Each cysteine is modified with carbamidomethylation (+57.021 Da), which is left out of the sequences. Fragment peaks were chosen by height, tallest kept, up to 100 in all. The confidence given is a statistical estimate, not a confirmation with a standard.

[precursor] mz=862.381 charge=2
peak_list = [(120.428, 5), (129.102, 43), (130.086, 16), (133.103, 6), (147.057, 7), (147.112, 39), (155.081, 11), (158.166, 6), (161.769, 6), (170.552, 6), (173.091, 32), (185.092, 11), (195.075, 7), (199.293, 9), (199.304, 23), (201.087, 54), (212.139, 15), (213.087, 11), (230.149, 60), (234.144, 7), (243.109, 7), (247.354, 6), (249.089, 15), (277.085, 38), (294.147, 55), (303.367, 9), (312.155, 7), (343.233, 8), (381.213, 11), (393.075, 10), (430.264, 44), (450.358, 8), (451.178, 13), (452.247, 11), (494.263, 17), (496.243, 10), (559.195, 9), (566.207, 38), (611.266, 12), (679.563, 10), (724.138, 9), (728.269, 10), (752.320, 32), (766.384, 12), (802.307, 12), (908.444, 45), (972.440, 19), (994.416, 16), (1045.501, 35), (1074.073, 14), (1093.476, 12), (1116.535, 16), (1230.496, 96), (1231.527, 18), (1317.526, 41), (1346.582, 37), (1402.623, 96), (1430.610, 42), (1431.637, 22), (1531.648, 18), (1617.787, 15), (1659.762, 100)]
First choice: AELDDAHNQVDSIM[Oxidation]K with a sodium ion in place of a proton (+21.982 Da) (unlocalised)
Estimated confidence: 90%
Competing matches: nothing close
Precursor neutral mass: 1722.747 Da
Assignments: y1-H2O = 129.102; y1-NH3 = 130.086; y1 = 147.112; a2 = 173.091; b2 = 201.087; y2-CH4SO = 230.149; y2 = 294.147; y3-CH4SO = 343.233; y4-CH4SO = 430.264; y4 = 494.263; b7 = 752.320; y8-CH4SO = 908.444; y8 = 972.440; b9 = 994.416; y9-CH4SO = 1045.501; y10-CH4SO = 1116.535; b11 = 1230.496; b12 = 1317.526; y12-CH4SO = 1346.582; a13 = 1402.623; b13 = 1430.610

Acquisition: Material from Schistosoma mansoni was analysed. Digested with trypsin. Which instrument? Q Exactive HF.